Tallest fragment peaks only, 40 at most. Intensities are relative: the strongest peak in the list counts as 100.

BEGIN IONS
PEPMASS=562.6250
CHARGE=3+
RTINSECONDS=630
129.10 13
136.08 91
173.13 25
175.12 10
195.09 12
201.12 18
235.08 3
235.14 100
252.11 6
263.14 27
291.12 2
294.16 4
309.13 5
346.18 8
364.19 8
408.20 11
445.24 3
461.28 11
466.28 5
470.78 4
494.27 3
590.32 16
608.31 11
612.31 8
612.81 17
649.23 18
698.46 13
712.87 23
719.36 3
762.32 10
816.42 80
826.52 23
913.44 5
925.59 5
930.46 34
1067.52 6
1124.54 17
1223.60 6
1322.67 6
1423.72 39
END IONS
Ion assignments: 175.12 is y1 +R; 461.28 is y4 +GKT; 590.32 is y5 +E; 719.36 is y6 +E; 816.42 is y7 +P; 930.46 is y8 +N; 1067.52 is y9 +H; 1124.54 is y10 +G; 1223.60 is y11 +V; 612.31 is y11^2; 1322.67 is y12 +V; 1423.72 is y13 +T; 263.14 is b2 +YV; 364.19 is b3 +T; 913.44 is y8-17; 346.18 is b3-18; 445.24 is b4-18; 235.14 is a2; 173.13 is int VT-28; 195.09 is int GH; 201.12 is int VT; 252.11 is int HN; 294.16 is int VGH; 309.13 is int GHN; 408.20 is int VGHN; 136.08 is imm(Y)
Top candidate: YVTVVGHNPEEGKTR [0.99]
Precursor mass error: -0.1 ppm
Explained intensity: 79%
Cleavages seen: 11 of 14
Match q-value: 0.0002
From protein: 60S ribosomal protein L2 (SMACR_08848, A0A8S8ZX45)
Taxon: Sordaria macrospora
Observed mass: 1684.853 Da
Residues whose order the peaks leave open: Y1-V2, G12-T14

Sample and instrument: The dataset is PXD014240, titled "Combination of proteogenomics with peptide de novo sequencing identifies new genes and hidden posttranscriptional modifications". Source species: Sordaria macrospora. Sample details: strain: R19027 (wild type); genotype: wild type; genome: PRJNA391581; material: mycelium; time: 7 days; medium: BMM liquid medium; method: trypsin digestion, pH 8. Digested with trypsin.